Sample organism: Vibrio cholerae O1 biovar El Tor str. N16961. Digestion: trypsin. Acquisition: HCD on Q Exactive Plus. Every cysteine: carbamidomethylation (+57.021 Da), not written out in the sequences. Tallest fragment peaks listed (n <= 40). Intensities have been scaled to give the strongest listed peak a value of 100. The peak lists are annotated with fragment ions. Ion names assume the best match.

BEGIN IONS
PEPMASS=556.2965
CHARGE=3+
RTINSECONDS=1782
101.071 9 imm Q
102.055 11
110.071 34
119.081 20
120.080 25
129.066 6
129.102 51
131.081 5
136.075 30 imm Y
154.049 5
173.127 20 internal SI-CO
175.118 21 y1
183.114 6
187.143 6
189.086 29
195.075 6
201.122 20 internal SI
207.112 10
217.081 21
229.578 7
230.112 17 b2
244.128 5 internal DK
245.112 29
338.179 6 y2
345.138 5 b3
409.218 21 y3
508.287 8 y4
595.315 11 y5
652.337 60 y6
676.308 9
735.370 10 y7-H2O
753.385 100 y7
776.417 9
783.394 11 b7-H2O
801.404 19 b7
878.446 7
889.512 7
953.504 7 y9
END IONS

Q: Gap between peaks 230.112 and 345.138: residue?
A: A difference of 115.026 is observed; it matches aspartate (D), residue mass 115.027.

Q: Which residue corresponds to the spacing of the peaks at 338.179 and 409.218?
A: It works out to 71.039, which fits alanine (A) (residue mass 71.037).

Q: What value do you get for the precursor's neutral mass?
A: Computed: 1665.868 Da. Method: (m/z − 1.00728) × 3.

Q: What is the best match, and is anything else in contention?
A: TQDKIQSITGSVAYR
Confidence in the match: 99%

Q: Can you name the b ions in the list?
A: b2, b3 and b7.

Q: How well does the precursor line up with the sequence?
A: The error is -0.6 ppm relative to the theoretical m/z of 556.2968.

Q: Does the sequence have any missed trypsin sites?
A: missed=1; after K4.

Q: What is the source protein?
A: Lipoprotein-related protein (VC_1064, Q9KT41), residues 28 to 42.